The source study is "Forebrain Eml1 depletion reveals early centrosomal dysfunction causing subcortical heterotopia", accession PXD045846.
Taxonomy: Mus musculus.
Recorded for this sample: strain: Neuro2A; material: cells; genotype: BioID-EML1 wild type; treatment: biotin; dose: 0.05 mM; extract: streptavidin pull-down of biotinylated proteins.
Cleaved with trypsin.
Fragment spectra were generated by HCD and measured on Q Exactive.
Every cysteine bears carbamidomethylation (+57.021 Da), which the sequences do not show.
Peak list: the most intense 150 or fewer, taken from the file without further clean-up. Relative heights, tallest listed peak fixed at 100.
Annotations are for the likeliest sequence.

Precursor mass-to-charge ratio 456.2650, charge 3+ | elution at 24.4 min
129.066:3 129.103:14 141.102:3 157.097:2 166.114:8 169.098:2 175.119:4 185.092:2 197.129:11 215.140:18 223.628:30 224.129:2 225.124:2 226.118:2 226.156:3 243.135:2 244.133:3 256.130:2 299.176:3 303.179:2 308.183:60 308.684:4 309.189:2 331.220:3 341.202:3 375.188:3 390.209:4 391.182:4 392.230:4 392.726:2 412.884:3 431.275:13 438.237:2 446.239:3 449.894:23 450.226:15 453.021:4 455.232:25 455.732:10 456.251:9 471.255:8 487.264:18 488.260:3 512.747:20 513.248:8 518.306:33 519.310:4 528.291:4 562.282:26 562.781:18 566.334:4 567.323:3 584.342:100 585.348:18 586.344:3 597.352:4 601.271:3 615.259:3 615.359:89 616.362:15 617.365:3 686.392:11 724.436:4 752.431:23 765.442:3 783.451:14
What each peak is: 431.275 -> y4, 518.306 -> y5 +S, 615.359 -> y6 +P, 308.183 -> y6^2, 686.392 -> y7 +A, 783.451 -> y8 +P, 392.230 -> y8^2, 226.156 -> b2 +KP, 157.097 -> b3^2 +S, 471.255 -> b5 +AS, 584.342 -> b6 +L, 341.202 -> b7^2 +P, 752.431 -> b8 +A, 129.103 -> y1-H2O, 597.352 -> y6-H2O, 299.176 -> y6-H2O^2, 765.442 -> y8-H2O, 566.334 -> b6-H2O, 567.323 -> b6-NH3, 724.436 -> a8, 129.066 -> int. GA, 141.102 -> int. PA-CO, 169.098 -> int. PA, 185.092 -> int. PS, 256.130 -> int. PSA, 308.684 -> y6^2+i, 519.310 -> y5+i, 585.348 -> b6+i, 616.362 -> y6+i, 617.365 -> y6+2i
Rank 1: KPSASLPAPSGARK
Estimated probability: 0.99
Elemental formula: C59H103N19O18; Calculated monoisotopic mass: 1365.7728 Da; Precursor mass error: +0.2 ppm; Matched intensity: 60%; Bonds covered: 8 of 13; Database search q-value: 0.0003; Protein match: Echinoderm microtubule-associated protein-like 1 (Eml1, Q05BC3); Precursor neutral mass: 1365.773 Da